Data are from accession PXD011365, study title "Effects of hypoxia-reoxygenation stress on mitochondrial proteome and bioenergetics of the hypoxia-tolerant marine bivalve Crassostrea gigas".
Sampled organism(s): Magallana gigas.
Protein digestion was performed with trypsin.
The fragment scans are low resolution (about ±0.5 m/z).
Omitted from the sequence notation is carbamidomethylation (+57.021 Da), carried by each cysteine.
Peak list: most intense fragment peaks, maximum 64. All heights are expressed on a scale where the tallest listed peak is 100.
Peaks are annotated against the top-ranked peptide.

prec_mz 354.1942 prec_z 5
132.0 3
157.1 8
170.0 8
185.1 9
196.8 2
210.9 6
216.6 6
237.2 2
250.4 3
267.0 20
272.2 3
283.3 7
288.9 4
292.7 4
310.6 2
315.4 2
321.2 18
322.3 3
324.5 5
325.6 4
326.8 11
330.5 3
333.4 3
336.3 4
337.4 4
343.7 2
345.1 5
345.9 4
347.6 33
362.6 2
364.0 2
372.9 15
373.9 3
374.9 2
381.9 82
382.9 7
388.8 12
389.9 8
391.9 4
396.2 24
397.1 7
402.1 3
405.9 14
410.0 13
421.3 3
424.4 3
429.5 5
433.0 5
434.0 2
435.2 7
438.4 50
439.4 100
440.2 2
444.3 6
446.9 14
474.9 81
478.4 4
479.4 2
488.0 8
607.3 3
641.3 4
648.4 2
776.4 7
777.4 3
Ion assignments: y6²⁺ = 381.9 | y7²⁺ = 438.4 | y8²⁺ = 488.0 | y10³⁺ = 405.9 | b7²⁺ = 446.9 | a2 = 272.2
Rank 1: WIHDLQVIDKEKDK [99%]
Modified residues: none | Molecular formula: C80H127N21O24 | Monoisotopic mass: 1765.9363 Da | Mass error: -0.9 ppm | Bonds covered: 4 of 13